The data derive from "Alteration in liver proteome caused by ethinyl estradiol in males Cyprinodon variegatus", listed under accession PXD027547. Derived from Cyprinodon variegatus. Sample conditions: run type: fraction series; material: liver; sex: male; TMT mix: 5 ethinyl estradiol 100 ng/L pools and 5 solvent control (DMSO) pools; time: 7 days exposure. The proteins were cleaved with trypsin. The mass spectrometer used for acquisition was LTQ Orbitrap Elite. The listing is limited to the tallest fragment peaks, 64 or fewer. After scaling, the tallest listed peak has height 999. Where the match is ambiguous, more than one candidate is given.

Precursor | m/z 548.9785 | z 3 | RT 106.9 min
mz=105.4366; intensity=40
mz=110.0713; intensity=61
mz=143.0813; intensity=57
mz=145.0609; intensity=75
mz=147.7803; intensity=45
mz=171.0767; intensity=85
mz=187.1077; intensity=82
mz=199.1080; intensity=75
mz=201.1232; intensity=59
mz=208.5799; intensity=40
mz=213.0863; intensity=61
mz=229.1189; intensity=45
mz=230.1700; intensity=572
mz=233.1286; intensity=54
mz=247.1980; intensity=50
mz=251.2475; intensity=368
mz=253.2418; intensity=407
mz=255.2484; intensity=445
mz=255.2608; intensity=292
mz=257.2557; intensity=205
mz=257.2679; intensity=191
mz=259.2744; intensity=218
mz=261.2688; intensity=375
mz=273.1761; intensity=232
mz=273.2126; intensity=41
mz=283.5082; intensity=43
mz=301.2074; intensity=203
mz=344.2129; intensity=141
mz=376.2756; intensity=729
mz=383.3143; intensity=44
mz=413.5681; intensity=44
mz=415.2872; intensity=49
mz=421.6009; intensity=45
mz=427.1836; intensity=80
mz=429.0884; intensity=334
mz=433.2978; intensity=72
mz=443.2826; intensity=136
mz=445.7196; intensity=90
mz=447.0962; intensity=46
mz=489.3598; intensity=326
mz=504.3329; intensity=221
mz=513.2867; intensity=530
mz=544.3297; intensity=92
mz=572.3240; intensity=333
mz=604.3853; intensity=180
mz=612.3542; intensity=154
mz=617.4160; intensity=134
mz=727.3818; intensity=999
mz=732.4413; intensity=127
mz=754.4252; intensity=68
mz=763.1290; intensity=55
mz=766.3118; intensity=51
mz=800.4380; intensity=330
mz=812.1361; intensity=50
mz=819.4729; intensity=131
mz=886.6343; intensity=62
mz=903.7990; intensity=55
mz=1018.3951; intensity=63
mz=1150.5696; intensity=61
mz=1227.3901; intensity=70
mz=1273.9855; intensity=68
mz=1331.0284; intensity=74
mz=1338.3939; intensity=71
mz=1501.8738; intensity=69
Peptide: [TMT6plex]-APDVDVSGADLK[TMT6plex]
Confidence in the match: 99%
Modifications: a TMT 6/10/11-plex tag on the N-terminus and a TMT 6/10/11-plex tag on K12
Error: +0.0 ppm
Matched intensity: 38%
Backbone bonds with an ion: 9 of 11
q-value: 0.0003
Neutral mass: 1643.914 Da
Explained peaks:
mz,ion
376.2756,y1+ +K[TMT6plex]
489.3598,y2+ +L
604.3853,y3+ +D
732.4413,y5+ +GA
819.4729,y6+ +S
301.2074,b1+ +[TMT6plex]-A
513.2867,b3+ +PD
612.3542,b4+ +V
727.3818,b5+ +D
273.2126,a1+
427.1836,internal-PDVD
230.1700,whole tag